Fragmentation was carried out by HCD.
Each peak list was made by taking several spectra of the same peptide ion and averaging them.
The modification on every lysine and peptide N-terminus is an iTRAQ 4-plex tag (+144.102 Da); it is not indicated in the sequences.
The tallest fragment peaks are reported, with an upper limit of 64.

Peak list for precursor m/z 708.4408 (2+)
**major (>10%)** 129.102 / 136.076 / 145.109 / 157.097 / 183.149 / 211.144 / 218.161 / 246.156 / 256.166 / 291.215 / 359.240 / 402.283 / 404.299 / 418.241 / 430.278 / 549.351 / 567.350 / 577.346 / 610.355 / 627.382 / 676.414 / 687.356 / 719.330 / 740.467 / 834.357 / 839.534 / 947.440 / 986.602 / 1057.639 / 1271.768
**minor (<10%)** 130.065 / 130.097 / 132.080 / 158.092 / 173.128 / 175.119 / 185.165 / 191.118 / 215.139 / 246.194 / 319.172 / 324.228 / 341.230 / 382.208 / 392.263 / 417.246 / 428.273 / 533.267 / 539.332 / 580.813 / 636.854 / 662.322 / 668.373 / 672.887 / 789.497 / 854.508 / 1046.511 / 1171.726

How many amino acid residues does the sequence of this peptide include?
It contains 11 residues.

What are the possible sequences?
TLAFVLPILER, secure

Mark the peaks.
627.382: y(5), 577.346: b(4), 430.278: b(3), 839.534: y(7), 740.467: y(6), 986.602: y(8), 676.414: b(5), 549.351: a(4), 1057.639: y(9), 359.240: b(2), 218.161: a(1), 610.355: y(5)-NH3, 246.156: b(1), 145.109: intact tag, 183.149: int LP-CO, 211.144: int LP, 402.283: a(3), 175.119: y(1), 789.497: b(6), 158.092: y(1)-NH3, 417.246: y(3), 324.228: int LPI, 341.230: b(2)-H2O

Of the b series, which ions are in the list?
b1, b2, b3, b4, b5 and b6.

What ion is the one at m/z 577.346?
The peak at m/z 577.346 is b(4): the first 4 residues (TLAF), charge 1+.

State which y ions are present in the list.
y1, y3, y5, y6, y7, y8 and y9.